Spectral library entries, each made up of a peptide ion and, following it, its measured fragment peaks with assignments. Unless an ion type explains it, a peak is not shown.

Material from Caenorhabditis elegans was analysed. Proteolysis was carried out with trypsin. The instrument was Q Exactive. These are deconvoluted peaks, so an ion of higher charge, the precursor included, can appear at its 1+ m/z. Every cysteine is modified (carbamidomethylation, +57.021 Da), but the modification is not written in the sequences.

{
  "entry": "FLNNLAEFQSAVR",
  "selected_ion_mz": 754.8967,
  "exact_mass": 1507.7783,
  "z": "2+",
  "mass_to_charge": [175.118, 233.166, 707.381, 836.424, 907.459, 1020.552, 1248.615],
  "i": [19, 36, 17, 55, 100, 23, 17],
  "label": ["y1", "a2", "y6", "y7", "y8", "y9", "y11"]
}
P(correct): 99%

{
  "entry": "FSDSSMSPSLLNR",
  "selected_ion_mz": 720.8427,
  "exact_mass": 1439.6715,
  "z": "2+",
  "mass_to_charge": [175.118, 207.114, 235.107, 290.099, 699.419, 786.443, 917.490, 1004.516, 1091.548],
  "i": [12, 17, 7, 9, 100, 54, 41, 39, 20],
  "label": ["y1", "a2", "b2", "internal SDS", "y6", "y7", "y8", "y9", "y10"]
}
P(correct): 99%